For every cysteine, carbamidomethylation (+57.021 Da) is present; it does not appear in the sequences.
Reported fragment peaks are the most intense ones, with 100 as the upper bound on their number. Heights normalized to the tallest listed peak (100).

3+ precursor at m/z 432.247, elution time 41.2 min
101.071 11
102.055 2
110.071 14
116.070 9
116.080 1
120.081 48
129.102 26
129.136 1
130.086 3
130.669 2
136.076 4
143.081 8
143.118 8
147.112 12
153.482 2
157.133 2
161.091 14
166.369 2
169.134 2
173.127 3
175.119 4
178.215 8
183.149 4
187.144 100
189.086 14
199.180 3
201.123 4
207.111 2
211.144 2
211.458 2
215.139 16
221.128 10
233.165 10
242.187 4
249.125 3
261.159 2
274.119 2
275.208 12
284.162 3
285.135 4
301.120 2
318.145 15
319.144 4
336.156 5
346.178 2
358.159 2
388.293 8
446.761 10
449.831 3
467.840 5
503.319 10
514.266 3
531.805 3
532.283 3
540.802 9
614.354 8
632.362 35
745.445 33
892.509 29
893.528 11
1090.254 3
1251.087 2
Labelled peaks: y1 +K = 147.112 | y2 +K = 275.208 | y3 +L = 388.293 | y4 +D = 503.319 | y5 +E = 632.362 | y6 +I = 745.445 | y7 +F = 892.509 | y7++ = 446.761 | y9++ +ST = 540.802 | b2 +TL = 215.139 | y1-H2O = 129.102 | y1-NH3 = 130.086 | y5-H2O = 614.354 | b3-H2O = 284.162 | b5-H2O = 532.283 | a2 = 187.144 | int(ST-CO) = 161.091 | int(LS-CO) = 173.127 | int(ST) = 189.086 | int(LS) = 201.123 | int(TF-CO) = 221.128 | int(FI-CO) = 233.165 | int(LK) = 242.187 | int(TF) = 249.125 | int(FI) = 261.159 | int(STF-H2O) = 318.145 | int(STF) = 336.156 | int(IED) = 358.159 | imm. E = 102.055 | imm. F = 120.081 | int(STF-H2O) isotope = 319.144
Proposed peptide: TLSTFIEDLKK (prob. 0.99)
Modified residues: none | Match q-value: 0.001 | Neutral mass: 1293.719 Da | Residues the ladder does not order: T1-L2, S3-T4

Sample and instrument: Experimental condition: run type: standard; material: synthetic tryptic peptide pool. The measurements used Orbitrap Fusion ETD as the mass spectrometer and HCD for fragmentation. These are synthetic peptides, not a digest.